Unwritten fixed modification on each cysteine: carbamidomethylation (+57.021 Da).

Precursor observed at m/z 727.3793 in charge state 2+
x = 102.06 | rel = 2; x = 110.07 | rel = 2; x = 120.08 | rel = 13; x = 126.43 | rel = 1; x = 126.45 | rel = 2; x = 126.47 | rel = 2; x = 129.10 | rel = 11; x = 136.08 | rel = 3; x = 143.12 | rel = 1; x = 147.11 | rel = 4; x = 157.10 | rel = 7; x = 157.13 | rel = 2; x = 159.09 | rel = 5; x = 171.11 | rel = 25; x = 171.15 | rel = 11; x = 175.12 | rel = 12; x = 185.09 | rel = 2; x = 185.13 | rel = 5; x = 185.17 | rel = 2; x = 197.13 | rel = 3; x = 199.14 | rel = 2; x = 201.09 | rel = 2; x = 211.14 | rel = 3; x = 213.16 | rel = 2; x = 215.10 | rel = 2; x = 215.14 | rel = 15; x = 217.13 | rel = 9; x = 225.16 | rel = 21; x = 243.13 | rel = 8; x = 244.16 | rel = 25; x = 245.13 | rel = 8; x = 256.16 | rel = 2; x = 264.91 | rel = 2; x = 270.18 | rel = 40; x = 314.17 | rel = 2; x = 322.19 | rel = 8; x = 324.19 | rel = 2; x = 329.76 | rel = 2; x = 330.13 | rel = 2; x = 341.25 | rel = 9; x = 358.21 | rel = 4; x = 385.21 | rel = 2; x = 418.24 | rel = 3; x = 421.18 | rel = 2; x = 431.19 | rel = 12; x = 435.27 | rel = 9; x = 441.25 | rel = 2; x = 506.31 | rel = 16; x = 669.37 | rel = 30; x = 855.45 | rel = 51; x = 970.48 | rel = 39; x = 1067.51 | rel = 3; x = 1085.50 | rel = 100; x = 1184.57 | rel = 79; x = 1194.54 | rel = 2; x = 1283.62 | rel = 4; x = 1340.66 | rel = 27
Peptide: IGVVDDWYALFR (0.99)
Elemental formula: C70H100N16O18; Theoretical neutral mass: 1452.7402 Da; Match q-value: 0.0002; Termini: one end was not made by the enzyme; Order not shown by the fragments: none
Fragment matches: 175.12 [y1], 322.19 [y2], 435.27 [y3], 506.31 [y4], 669.37 [y5], 855.45 [y6], 970.48 [y7], 1085.50 [y8], 1184.57 [y9], 1340.66 [y11], 171.11 [b2], 270.18 [b3], 418.24 [y3-17], 143.12 [a2], 129.10 [internal-GV-28], 157.10 [internal-GV], 157.13 [internal-AL-28], 171.15 [internal-VV-28], 185.13 [internal-AL], 199.14 [internal-VV], 215.10 [internal-VD], 256.16 [internal-GVV], 314.17 [internal-VVD], 330.13 [internal-VDD], 421.18 [internal-WYA], 120.08 [imm. F], 136.08 [imm. Y], 159.09 [imm. W]

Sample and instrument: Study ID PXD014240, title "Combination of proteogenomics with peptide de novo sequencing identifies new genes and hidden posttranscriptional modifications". This one is from Sordaria macrospora. Sample conditions: strain: R19027 (wild type); genotype: wild type; genome: PRJNA391581; material: mycelium; time: 7 days; medium: BMM liquid medium; method: trypsin digestion, pH 8. The proteins underwent trypsin digestion.